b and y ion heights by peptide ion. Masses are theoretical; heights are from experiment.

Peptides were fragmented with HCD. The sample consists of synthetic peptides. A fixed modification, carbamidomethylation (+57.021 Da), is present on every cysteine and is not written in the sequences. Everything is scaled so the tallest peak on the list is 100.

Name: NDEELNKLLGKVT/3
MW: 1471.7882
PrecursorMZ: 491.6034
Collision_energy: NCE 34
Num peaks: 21
120.07 50 y(1)
219.13 38 y(2)
230.08 53 b(2)
259.17 6 y(5)++
315.71 2 y(6)++
347.23 15 y(3)
359.12 18 b(3)
379.76 11 y(7)++
404.25 100 y(4)
436.78 17 y(8)++
488.16 11 b(4)
493.32 24 y(9)++
517.33 71 y(5)
557.85 17 y(10)++
601.25 5 b(5)
622.37 8 y(11)++
630.42 27 y(6)
679.88 5 y(12)++
758.51 10 y(7)
872.56 9 y(8)
985.64 4 y(9)

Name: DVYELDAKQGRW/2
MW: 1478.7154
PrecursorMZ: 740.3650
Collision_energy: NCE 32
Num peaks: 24
205.10 3 y(1)
215.10 45 b(2)
361.20 3 y(2)
373.21 9 y(6)++
378.17 37 b(3)
418.22 27 y(3)
430.72 10 y(7)++
487.26 27 y(8)++
507.21 29 b(4)
546.28 43 y(4)
551.79 20 y(9)++
620.29 4 b(5)
633.32 69 y(10)++
638.32 9 b(11)++
674.37 46 y(5)
682.85 9 y(11)++
735.32 3 b(6)
745.41 88 y(6)
860.44 100 y(7)
934.45 1 b(8)
973.52 75 y(8)
1062.51 3 b(9)
1102.56 46 y(9)
1265.63 25 y(10)

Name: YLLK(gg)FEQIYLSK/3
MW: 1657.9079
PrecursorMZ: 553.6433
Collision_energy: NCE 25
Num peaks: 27
147.11 2 y(1)
234.14 10 y(2)
255.65 1 y(4)++
277.15 37 b(2)
312.19 2 y(5)++
316.69 2 b(4)++
347.23 8 y(3)
376.22 5 y(6)++
390.24 5 b(3)
440.74 3 y(7)++
454.75 5 b(6)++
510.29 29 y(4)
514.28 5 y(8)++
518.78 5 b(7)++
575.32 2 b(8)++
623.38 21 y(5)
632.38 6 b(4)
635.35 24 y(9)++
691.89 100 y(10)++
748.43 14 y(11)++
751.43 17 y(6)
779.45 4 b(5)
880.48 7 y(7)
908.49 3 b(6)
1027.55 11 y(8)
1036.55 6 b(7)
1149.63 2 b(8)

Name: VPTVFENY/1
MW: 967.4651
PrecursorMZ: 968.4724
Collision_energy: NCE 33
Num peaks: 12
182.08 7 y(1)
197.13 19 b(2)
296.12 21 y(2)
298.18 100 b(3)
397.24 37 b(4)
425.17 4 y(3)
544.31 21 b(5)
572.24 8 y(4)
671.30 7 y(5)
673.36 24 b(6)
787.40 11 b(7)
869.40 14 y(7)

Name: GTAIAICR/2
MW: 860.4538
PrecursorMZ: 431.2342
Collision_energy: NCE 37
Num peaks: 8
159.08 13 b(2)
175.12 58 y(1)
230.11 6 b(3)
335.15 13 y(2)
448.23 24 y(3)
519.27 100 y(4)
632.35 30 y(5)
703.39 20 y(6)

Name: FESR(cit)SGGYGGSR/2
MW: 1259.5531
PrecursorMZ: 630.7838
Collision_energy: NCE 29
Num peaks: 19
175.12 2 y(1)
262.15 1 y(2)
277.12 48 b(2)
319.17 3 y(3)
364.15 12 b(3)
370.67 2 y(8)++
376.19 13 y(4)
449.21 1 y(9)++
492.73 9 y(10)++
521.24 2 b(4)
539.26 6 y(5)
596.28 12 y(6)
608.27 2 b(5)
653.30 40 y(7)
722.31 4 b(7)
740.33 100 y(8)
897.42 7 y(9)
984.45 30 y(10)
1113.49 2 y(11)

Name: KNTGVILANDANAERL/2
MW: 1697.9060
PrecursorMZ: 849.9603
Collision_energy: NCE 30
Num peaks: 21
243.15 23 b(2)
288.20 14 y(2)
344.19 16 b(3)
401.21 6 b(4)
488.28 8 y(4)
500.28 41 b(5)
602.33 6 y(5)
613.37 29 b(6)
673.36 48 y(6)
726.45 20 b(7)
784.41 10 b(15)++
788.39 15 y(7)
797.49 8 b(8)
902.43 41 y(8)
973.47 90 y(9)
1026.56 9 b(10)
1086.55 100 y(10)
1199.64 82 y(11)
1298.71 9 y(12)
1355.73 22 y(13)
1456.78 18 y(14)

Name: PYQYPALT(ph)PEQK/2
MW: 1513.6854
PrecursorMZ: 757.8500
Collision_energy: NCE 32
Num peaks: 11
147.11 7 y(1)
261.12 42 b(2)
275.17 10 y(2)
389.18 100 b(3)
482.23 8 y(8)++
501.27 69 y(4)
552.25 21 b(4)
649.30 3 b(5)
963.45 59 y(8)
1126.52 15 y(9)
1417.64 3 y(11)

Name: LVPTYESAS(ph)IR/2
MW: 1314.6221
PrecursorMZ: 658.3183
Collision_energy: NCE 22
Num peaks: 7
213.16 6 b(2)
552.24 100 y(9)++
613.27 1 y(5)
742.31 1 y(6)
905.38 2 y(7)
1006.42 1 y(8)
1103.48 11 y(9)

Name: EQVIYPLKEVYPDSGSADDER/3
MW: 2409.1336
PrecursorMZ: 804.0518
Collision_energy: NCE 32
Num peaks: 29
175.12 17 y(1)
258.11 56 b(2)
304.16 46 y(2)
357.18 38 b(3)
419.19 18 y(3)
470.26 8 b(4)
524.71 35 y(10)++
534.22 7 y(4)
550.80 2 b(9)++
605.25 9 y(5)
606.24 11 y(11)++
633.32 4 b(5)
692.28 11 y(6)
749.31 21 y(7)
784.35 9 y(14)++
836.34 62 y(8)
889.42 18 y(16)++
951.36 33 y(9)
970.95 18 y(17)++
1027.49 2 y(18)++
1048.42 100 y(10)
1077.02 3 y(19)++
1100.60 8 b(9)
1199.67 9 b(10)
1211.48 28 y(11)
1310.55 10 y(12)
1362.73 4 b(11)
1439.59 13 y(13)
1567.69 4 y(14)

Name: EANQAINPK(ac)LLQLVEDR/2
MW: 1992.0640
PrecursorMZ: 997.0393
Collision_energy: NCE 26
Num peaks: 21
175.12 2 y(1)
290.15 5 y(2)
315.13 2 b(3)
419.19 11 y(3)
443.19 6 b(4)
514.23 28 b(5)
518.26 10 y(4)
626.87 9 y(10)++
627.31 13 b(6)
631.34 8 y(5)
741.35 7 b(7)
759.40 13 y(6)
872.48 17 y(7)
985.57 10 y(8)
1155.67 5 y(9)
1234.68 5 b(11)
1252.73 100 y(10)
1366.77 81 y(11)
1475.82 2 b(13)
1479.85 23 y(12)
1550.89 11 y(13)

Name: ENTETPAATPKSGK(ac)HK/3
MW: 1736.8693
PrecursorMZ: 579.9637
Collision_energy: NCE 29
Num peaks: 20
147.11 2 y(1)
244.09 7 b(2)
284.17 2 y(2)
345.14 1 b(3)
412.24 6 y(7)++
462.77 3 y(8)++
498.29 2 y(9)++
533.80 5 y(10)++
582.33 100 y(11)++
598.33 3 y(5)
632.85 55 y(12)++
697.38 19 y(13)++
747.90 22 y(14)++
796.39 1 b(15)++
804.92 2 y(15)++
823.48 15 y(7)
924.53 4 y(8)
995.56 3 y(9)
1066.60 2 y(10)
1163.65 3 y(11)